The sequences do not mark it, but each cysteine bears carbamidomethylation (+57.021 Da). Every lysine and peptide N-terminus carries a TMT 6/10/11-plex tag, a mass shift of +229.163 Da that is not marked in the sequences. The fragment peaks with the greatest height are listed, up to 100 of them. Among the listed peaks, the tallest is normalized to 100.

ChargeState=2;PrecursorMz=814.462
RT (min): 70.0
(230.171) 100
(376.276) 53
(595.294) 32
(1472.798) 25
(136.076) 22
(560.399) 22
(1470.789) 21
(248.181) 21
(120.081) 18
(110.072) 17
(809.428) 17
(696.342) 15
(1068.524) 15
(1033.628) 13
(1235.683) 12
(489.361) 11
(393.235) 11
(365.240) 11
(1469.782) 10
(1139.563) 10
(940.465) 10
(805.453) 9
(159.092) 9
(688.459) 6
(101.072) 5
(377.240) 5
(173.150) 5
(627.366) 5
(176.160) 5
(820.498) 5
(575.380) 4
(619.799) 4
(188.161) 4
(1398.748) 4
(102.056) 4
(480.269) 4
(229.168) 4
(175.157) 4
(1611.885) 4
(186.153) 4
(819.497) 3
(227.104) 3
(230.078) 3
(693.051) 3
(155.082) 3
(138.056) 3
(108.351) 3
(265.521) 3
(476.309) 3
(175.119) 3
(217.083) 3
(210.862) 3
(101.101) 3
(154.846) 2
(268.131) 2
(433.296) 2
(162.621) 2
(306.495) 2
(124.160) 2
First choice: YSDTLMQALK
Probability correct: 0.99
Intensity explained: 63% | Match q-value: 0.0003 | From protein: Queuosine 5'-phosphate N-glycosylase/hydrolase (QNG1, I3KCQ0) | Organism: Oreochromis niloticus | Measured neutral mass: 1626.909 Da | Stretches of unproven order: none
Peaks accounted for:
y1: 376.276
y2: 489.361
y3: 560.399
y4: 688.459
y5: 819.497
y7: 1033.628
y9: 1235.683
b1: 393.235
b2: 480.269
b3: 595.294
b4: 696.342
b5: 809.428
b6: 940.465
b7: 1068.524
b8: 1139.563
a1: 365.240
precursor-H2O^2: 805.453
internal DT: 217.083
imm(Q): 101.072
imm(Y): 136.076
cleaved tag: 230.171

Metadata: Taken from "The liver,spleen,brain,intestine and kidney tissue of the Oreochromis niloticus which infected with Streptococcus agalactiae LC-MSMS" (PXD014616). Species sampled: Oreochromis niloticus niloticus. Sample details: fraction: 5. Proteolysis: trypsin. MS2 spectra: HCD, acquired on Q Exactive.